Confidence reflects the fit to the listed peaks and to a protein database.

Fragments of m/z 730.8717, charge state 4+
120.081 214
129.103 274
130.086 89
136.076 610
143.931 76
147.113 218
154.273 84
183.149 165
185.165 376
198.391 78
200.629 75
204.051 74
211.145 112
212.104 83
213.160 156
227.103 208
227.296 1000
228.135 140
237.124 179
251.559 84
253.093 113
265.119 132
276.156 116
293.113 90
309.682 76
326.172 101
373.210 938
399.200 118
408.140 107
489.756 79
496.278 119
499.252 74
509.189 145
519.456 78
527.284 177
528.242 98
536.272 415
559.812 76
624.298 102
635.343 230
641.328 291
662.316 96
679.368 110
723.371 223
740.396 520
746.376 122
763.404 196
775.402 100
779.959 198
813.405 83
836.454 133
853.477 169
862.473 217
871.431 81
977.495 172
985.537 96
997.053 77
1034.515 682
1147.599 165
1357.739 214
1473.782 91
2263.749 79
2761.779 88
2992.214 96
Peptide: VIENANVIMATYEDPLLGDVQVYPEK (very high)
Mods: none
Explained intensity: 71%
Cleavages seen: 16 of 25
Taxon: Arabidopsis thaliana
Measured neutral mass: 2919.458 Da
Residues whose order the peaks leave open: V1-I2, E3-A5, M9-D14, P15-L16
Fragment assignments:
120.081 214 "?"
129.103 274 "y1-H2O"
130.086 89 "y1-NH3"
136.076 610 "imm(Y)"
143.931 76 "?"
147.113 218 "y1"
154.273 84 "?"
183.149 165 "PL-CO internal"
185.165 376 "a2"
198.391 78 "?"
200.629 75 "?"
204.051 74 "?"
211.145 112 "PL internal"
212.104 83 "?"
213.160 156 "b2"
227.103 208 "PE internal"
227.296 1000 "?"
228.135 140 "VQ internal"
237.124 179 "TY-CO internal"
251.559 84 "?"
253.093 113 "?"
265.119 132 "TY internal"
276.156 116 "y2"
293.113 90 "YE internal"
309.682 76 "?"
326.172 101 "DPL internal"
373.210 938 "y3"
399.200 118 "NANV internal"
408.140 107 "YED internal"
489.756 79 "?"
496.278 119 "PLLGD internal"
499.252 74 "?"
509.189 145 "TYED internal"
519.456 78 "?"
527.284 177 "b5"
528.242 98 "?"
536.272 415 "y4"
559.812 76 "?"
624.298 102 "b6-NH3"
635.343 230 "y5"
641.328 291 "b6"
662.316 96 "?"
679.368 110 "y12^2"
723.371 223 "b7-NH3"
740.396 520 "b7"
746.376 122 "y6-NH3"
763.404 196 "y6"
775.402 100 "?"
779.959 198 "?"
813.405 83 "?"
836.454 133 "b8-NH3"
853.477 169 "b8"
862.473 217 "y7"
871.431 81 "?"
977.495 172 "y8"
985.537 96 "?"
997.053 77 "?"
1034.515 682 "y9"
1147.599 165 "y10"
1357.739 214 "y12"
1473.782 91 "?"
2263.749 79 "?"
2761.779 88 "?"
2992.214 96 "?"

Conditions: Sampled organism(s): Arabidopsis thaliana. Proteins were cut into peptides with trypsin. Instrument = Orbitrap Exploris 480; fragmentation = HCD.